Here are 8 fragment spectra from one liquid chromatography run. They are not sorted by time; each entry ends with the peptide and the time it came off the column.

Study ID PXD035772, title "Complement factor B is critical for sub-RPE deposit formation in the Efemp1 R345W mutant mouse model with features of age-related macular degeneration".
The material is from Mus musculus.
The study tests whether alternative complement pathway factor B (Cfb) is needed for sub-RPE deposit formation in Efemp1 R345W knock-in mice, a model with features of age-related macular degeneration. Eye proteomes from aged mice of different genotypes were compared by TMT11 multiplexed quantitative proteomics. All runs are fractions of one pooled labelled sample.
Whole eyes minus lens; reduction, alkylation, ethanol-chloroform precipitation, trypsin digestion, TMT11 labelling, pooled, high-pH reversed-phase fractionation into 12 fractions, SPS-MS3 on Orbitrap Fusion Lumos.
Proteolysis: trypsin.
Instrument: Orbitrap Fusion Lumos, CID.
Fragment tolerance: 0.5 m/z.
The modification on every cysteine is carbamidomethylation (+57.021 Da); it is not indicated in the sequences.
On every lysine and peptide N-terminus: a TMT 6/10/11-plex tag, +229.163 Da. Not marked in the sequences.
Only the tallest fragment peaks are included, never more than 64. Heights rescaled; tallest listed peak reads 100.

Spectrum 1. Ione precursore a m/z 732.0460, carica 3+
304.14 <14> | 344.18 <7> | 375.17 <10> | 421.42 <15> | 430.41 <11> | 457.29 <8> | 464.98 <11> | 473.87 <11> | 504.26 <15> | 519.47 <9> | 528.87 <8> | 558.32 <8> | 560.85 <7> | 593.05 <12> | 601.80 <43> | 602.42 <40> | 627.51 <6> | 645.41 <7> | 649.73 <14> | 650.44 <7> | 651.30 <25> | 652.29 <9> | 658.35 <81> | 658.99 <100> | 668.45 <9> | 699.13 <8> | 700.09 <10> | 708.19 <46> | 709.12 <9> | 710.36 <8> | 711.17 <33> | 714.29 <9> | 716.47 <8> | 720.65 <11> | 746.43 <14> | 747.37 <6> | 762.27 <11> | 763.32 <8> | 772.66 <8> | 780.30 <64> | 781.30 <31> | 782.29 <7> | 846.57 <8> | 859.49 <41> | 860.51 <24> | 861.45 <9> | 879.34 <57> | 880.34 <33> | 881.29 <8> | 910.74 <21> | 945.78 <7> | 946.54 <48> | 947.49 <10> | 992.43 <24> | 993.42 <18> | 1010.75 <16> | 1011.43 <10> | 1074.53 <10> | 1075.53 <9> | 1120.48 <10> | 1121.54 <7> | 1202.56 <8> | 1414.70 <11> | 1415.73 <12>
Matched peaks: 304.14 y2, 375.17 y3, 430.41 b6++, 457.29 b2, 473.87 b7++, 504.26 y4, 528.87 b8-H2O++, 558.32 b3, 560.85 y9++, 593.05 b9-H2O++, 601.80 b9++, 645.41 b4, 651.30 y5, 652.29 y5 isotope, 658.35 b10++, 668.45 y11++, 699.13 b11-H2O++, 708.19 b11++, 746.43 b5, 747.37 b5 isotope, 762.27 y6-H2O, 772.66 b12++, 780.30 y6, 781.30 y6 isotope, 859.49 b6, 860.51 b6 isotope, 879.34 y7, 880.34 y7 isotope, 910.74 b14++, 946.54 b7, 947.49 b7 isotope, 992.43 y8, 993.42 y8 isotope, 1010.75 b16++, 1074.53 b8, 1075.53 b8 isotope, 1120.48 y9, 1121.54 y9 isotope, 1202.56 b9, 1414.70 b11, 1415.73 b11 isotope
Candidates:
1. VQTSTLSQQLVEM[+15.9949]EAER, confident
RT (min): 129.8

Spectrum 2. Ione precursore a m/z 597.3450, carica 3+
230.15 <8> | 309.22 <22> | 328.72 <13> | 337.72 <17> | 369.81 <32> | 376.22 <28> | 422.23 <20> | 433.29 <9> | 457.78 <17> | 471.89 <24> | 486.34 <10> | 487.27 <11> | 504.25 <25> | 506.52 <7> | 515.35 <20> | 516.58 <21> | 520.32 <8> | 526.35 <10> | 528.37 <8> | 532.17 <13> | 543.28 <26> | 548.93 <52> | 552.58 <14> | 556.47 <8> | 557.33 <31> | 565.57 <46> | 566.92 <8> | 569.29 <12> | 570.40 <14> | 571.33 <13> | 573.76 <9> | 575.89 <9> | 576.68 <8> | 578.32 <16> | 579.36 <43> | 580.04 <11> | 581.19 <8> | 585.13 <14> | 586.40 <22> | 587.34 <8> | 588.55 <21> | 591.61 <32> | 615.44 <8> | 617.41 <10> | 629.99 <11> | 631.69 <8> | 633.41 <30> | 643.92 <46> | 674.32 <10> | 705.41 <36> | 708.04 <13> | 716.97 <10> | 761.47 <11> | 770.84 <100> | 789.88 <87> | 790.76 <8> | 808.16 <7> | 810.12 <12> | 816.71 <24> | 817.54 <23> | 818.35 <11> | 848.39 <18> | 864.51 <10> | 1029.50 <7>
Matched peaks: 376.22 y1, 422.23 b5++, 471.89 b6++, 487.27 a2 or y2-NH3, 504.25 y2, 506.52 b7-H2O++, 515.35 b2 or b7++, 570.40 b8-H2O++, 579.36 b8++, 591.61 parent-H2O+++, 615.44 y3-H2O, 633.41 y3, 643.92 b9++, 708.04 b10++, 761.47 y4, 848.39 y5, 1029.50 b7
Candidates:
1. RELSQVSQEQK, confident
RT (min): 43.4

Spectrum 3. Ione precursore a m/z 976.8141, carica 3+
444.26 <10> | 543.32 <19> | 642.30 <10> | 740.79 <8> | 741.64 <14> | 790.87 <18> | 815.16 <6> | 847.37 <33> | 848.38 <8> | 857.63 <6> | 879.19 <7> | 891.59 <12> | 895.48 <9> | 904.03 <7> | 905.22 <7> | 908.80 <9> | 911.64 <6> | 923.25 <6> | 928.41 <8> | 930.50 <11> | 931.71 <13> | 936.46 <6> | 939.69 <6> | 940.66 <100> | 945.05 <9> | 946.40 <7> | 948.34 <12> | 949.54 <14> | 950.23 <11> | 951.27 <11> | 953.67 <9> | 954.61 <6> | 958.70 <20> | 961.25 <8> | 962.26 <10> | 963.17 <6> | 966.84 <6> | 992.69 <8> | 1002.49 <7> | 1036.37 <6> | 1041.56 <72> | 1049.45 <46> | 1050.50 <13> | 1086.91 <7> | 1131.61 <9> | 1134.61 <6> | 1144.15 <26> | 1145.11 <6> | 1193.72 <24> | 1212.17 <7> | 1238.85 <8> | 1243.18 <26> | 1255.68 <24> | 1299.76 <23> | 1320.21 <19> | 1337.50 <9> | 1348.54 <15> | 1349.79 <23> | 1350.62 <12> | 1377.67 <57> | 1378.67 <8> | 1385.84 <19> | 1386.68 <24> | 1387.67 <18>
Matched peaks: 444.26 b2, 543.32 b3, 642.30 b4, 790.87 b13++, 847.37 y7, 848.38 y7 isotope, 857.63 b7, 928.41 y16++, 940.66 b16++, 962.26 y8, 963.17 y8 isotope, 1036.37 y18++, 1041.56 b18++, 1049.45 y9, 1050.50 y9 isotope, 1134.61 b20++, 1144.15 y21++, 1193.72 y22++, 1243.18 y23++, 1255.68 b22++, 1299.76 y24++, 1320.21 b23++, 1337.50 b11, 1348.54 y12, 1377.67 b24++
Candidates:
1. TLVVGSAESYTSRPSDSDVSLEEDR, confident
RT (min): 123.1

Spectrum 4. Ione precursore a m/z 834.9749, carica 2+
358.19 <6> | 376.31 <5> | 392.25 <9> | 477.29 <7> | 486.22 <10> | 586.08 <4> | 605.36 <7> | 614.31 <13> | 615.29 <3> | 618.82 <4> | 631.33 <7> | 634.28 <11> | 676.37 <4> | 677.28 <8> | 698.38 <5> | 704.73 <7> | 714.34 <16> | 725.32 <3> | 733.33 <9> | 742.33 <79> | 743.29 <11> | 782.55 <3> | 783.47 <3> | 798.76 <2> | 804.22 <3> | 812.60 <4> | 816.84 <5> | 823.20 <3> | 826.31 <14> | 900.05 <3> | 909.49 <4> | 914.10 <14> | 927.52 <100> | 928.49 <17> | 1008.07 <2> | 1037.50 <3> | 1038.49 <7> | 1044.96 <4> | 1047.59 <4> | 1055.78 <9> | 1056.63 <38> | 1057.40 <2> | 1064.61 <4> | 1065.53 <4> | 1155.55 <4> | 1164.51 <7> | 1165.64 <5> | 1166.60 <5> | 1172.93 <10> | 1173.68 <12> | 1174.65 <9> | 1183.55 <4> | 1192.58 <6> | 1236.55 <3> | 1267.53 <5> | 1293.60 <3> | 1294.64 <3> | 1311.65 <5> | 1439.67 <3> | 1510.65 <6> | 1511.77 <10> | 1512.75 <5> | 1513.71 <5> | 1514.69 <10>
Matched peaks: 376.31 y1, 477.29 y2, 486.22 b2, 605.36 y3, 614.31 b3, 615.29 b3 isotope, 676.37 y4, 714.34 a4, 725.32 b4-NH3, 733.33 y5, 742.33 b4, 743.29 b4 isotope, 909.49 y7-H2O, 927.52 y7, 928.49 y7 isotope, 1037.50 y8-H2O, 1038.49 y8-NH3, 1047.59 b8-NH3, 1064.61 b8, 1183.55 y9, 1192.58 b9, 1293.60 b10, 1311.65 y10
Candidates:
1. QQQQPPGAQTK, confident
RT (min): 22.2

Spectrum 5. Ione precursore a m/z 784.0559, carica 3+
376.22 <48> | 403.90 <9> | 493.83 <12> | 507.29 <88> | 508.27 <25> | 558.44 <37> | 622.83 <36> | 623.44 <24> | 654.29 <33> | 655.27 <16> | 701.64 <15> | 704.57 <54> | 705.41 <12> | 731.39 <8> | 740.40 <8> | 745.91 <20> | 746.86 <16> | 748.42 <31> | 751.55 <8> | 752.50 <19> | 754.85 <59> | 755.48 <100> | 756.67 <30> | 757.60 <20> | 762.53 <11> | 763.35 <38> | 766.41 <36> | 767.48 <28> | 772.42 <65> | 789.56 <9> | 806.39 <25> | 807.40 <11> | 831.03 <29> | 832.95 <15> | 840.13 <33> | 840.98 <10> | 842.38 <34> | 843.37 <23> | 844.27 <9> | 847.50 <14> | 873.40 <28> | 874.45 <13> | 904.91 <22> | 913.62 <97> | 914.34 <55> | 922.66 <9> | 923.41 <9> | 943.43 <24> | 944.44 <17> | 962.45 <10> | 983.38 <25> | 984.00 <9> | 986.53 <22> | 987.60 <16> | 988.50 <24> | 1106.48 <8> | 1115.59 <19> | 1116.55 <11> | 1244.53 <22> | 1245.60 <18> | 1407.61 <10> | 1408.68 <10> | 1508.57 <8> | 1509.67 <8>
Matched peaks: 376.22 y1, 507.29 y2, 508.27 y2 isotope, 558.44 b8++, 622.83 b9++, 654.29 y3, 704.57 b10++, 745.91 b11-H2O++, 754.85 b11++, 755.48 y4, 756.67 y4 isotope, 789.56 b12-H2O++, 842.38 y5, 843.37 y5 isotope, 873.40 b6, 874.45 b6 isotope, 913.62 b14-H2O++, 922.66 b14++, 943.43 y6, 944.44 y6 isotope, 986.53 b7, 987.60 b7 isotope, 1106.48 y7, 1115.59 b8, 1116.55 b8 isotope, 1244.53 b9, 1245.60 b9 isotope, 1407.61 b10, 1408.68 b10 isotope, 1508.57 b11, 1509.67 b11 isotope
Candidates:
1. NISEAELEEYTSTM[+15.9949]MK, fairly confident
2. NISEAELEEYTSTMM[+15.9949]K, doubtful
The site of the modification is ambiguous.
RT (min): 161.0

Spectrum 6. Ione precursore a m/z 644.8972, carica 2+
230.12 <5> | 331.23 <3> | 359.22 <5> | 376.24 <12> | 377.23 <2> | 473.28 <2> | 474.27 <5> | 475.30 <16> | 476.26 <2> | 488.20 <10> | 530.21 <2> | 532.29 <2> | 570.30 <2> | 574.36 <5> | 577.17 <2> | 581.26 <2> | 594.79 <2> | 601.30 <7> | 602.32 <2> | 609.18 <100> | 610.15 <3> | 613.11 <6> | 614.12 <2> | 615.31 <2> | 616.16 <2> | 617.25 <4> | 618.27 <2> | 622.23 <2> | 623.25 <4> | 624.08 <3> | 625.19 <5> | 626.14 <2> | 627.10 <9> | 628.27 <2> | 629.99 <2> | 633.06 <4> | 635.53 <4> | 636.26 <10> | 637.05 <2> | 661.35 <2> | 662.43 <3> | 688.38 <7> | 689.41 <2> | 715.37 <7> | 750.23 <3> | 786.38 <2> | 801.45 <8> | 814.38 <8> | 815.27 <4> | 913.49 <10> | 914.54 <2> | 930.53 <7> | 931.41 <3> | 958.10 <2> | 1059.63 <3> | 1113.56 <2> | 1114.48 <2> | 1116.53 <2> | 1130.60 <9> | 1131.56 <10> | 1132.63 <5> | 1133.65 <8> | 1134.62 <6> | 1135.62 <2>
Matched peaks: 331.23 a1, 376.24 y1, 377.23 y1 isotope, 475.30 y2, 476.26 y2 isotope, 488.20 b2, 574.36 y3, 601.30 b3, 602.32 b3 isotope, 688.38 y4, 689.41 y4 isotope, 715.37 b4, 801.45 y5, 814.38 b5, 815.27 b5 isotope, 913.49 b6, 914.54 b6 isotope, 930.53 y6, 931.41 y6 isotope
Candidates:
1. EELNVVK, confident
RT (min): 96.0

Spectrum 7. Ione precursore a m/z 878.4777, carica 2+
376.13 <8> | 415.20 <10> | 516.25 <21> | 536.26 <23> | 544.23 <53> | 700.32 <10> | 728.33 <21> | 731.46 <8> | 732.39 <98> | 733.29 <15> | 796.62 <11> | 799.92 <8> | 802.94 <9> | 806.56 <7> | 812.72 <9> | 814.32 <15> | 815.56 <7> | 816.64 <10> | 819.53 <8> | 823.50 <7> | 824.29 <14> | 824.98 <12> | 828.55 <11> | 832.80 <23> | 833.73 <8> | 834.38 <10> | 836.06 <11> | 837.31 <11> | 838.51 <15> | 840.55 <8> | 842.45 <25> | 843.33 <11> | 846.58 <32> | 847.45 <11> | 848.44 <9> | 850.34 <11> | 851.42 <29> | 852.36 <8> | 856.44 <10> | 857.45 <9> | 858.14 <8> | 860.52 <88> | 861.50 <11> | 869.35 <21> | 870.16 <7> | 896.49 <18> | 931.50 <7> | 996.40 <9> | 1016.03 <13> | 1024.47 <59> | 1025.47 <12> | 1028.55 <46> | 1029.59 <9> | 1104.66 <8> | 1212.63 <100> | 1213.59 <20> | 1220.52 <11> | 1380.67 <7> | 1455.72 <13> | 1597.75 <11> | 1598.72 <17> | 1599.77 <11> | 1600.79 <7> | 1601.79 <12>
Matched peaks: 376.13 y1, 415.20 b3, 516.25 a4, 536.26 y2, 544.23 b4, 700.32 a6 or y11++, 728.33 b6, 732.39 y4, 733.29 y4 isotope, 842.45 y5-H2O, 843.33 y5-H2O isotope, 860.52 y5, 861.50 y5 isotope, 869.35 parent-H2O++, 896.49 b8, 931.50 y6, 1024.47 b9, 1025.47 b9 isotope, 1028.55 y7, 1029.59 y7 isotope, 1104.66 b10-NH3, 1212.63 y9, 1213.59 y9 isotope, 1220.52 b11, 1455.72 y12
Candidates:
1. AGGEPSPAQPVCK, confident
RT (min): 60.2

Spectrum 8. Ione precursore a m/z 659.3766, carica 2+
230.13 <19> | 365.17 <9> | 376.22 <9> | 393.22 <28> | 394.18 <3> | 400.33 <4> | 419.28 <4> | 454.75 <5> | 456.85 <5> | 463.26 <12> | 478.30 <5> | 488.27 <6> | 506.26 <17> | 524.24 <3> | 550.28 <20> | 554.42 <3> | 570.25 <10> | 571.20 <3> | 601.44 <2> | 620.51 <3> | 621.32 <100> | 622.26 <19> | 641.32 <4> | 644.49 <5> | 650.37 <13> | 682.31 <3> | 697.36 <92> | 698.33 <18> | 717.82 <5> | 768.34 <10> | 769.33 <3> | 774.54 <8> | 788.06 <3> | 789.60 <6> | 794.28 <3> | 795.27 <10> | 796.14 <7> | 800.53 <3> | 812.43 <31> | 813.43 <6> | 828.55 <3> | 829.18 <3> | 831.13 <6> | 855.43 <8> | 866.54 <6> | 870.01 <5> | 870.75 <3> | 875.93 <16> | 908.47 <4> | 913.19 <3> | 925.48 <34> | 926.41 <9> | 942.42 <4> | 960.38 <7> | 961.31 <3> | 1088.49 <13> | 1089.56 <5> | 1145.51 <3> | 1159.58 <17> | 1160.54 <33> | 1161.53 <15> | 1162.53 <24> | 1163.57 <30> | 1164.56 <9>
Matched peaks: 365.17 a1, 376.22 y1, 393.22 b1, 394.18 b1 isotope, 463.26 y2, 478.30 a2, 488.27 b2-H2O, 506.26 b2, 550.28 y3, 621.32 b3, 622.26 b3 isotope, 650.37 parent-H2O++, 697.36 y4, 698.33 y4 isotope, 768.34 b4, 769.33 b4 isotope, 795.27 y5-NH3, 812.43 y5, 813.43 y5 isotope, 855.43 b5, 908.47 y6-NH3, 925.48 y6, 926.41 y6 isotope, 942.42 b6
Candidates:
1. YLDFSSK, confident
RT (min): 130.1